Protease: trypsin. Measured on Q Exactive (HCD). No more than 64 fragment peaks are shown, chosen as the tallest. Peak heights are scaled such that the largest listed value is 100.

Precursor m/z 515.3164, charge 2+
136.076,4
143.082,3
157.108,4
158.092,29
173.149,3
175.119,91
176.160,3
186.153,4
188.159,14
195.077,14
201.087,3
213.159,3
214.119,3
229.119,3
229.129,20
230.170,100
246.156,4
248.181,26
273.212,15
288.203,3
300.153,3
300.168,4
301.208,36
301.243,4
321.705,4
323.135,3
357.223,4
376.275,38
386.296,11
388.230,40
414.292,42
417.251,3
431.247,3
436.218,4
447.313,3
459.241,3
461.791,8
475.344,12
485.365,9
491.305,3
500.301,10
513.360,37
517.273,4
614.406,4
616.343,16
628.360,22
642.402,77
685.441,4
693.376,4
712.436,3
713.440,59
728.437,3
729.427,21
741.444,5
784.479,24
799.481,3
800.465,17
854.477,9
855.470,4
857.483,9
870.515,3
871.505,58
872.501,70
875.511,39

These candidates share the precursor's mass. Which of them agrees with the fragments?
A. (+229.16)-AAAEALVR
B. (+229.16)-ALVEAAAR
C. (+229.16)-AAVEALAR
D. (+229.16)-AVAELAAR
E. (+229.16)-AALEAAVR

Option B, (+229.16)-ALVEAAAR. Tally of matched b and y ions: 3 for A, 12 for B, 5 for C, 6 for D and 3 for E.

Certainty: 99%
Annotated peaks:
m/z 143.082: int AA
m/z 157.108: y1-H2O
m/z 158.092: y1-NH3
m/z 175.119: y1
m/z 201.087: int EA
m/z 213.159: int LV
m/z 214.119: int AAA
m/z 229.119: int VE
m/z 229.129: y2-NH3
m/z 230.170: tag ion
m/z 246.156: y2
m/z 273.212: a1
m/z 300.168: y3-NH3
m/z 301.208: b1
m/z 386.296: a2
m/z 388.230: y4
m/z 414.292: b2
m/z 485.365: a3
m/z 513.360: b3
m/z 517.273: y5
m/z 614.406: a4
m/z 616.343: y6
m/z 642.402: b4
m/z 685.441: a5
m/z 713.440: b5
m/z 729.427: y7
m/z 784.479: b6